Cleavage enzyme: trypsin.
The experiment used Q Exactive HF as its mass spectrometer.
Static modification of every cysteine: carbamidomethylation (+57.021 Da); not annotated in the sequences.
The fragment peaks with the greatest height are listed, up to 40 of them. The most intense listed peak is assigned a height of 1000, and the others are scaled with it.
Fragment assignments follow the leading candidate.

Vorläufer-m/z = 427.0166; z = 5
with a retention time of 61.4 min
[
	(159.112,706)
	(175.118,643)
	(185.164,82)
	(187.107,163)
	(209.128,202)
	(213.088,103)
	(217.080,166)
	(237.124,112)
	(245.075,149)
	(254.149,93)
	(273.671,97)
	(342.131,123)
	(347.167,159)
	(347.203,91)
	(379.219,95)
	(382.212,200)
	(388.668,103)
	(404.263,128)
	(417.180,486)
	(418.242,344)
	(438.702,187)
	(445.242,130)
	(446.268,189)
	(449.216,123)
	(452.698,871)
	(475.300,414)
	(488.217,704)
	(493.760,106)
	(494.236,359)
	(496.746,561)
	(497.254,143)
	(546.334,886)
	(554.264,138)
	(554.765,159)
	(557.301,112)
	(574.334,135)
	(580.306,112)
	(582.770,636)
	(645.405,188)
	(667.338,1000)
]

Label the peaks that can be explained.
404.263: y3; 475.300: y4; 546.334: y5; 273.671: y5²⁺; 645.405: y6; 445.242: y8²⁺; 493.760: y9²⁺; 388.668: b7²⁺; 417.180: b8²⁺; 452.698: b9²⁺; 488.217: b10²⁺; 379.219: y7-NH3²⁺; 342.131: int(PDE)

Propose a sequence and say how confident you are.
ADTHDVHGAALGPDEVAATRK - very strong